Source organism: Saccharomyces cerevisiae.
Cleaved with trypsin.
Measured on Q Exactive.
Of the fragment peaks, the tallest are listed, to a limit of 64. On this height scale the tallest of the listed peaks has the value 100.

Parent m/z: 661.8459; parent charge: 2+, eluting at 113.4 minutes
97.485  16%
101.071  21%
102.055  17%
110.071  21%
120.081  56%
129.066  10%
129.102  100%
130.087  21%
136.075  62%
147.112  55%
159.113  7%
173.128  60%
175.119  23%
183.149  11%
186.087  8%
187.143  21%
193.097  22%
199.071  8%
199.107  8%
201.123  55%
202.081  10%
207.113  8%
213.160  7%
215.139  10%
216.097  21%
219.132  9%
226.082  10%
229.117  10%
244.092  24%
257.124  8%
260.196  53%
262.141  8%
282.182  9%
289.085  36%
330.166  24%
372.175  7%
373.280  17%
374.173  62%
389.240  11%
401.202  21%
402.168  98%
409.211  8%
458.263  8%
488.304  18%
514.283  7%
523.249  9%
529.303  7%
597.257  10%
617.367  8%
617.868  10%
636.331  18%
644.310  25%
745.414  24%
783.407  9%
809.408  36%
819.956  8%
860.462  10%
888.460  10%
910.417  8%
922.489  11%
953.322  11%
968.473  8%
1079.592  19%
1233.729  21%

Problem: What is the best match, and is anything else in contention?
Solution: SLEAILVDM(ox)TSK
Certainty: 0.99
Close rivals: -

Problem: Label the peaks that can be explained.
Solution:
102.055  imm(E)
129.102  y1-H2O+
130.087  y1-NH3+
147.112  y1+
173.128  a2+
201.123  b2+
330.166  b3+
401.202  b4+
514.283  b5+
597.257  y5+
809.408  y7+
922.489  y8+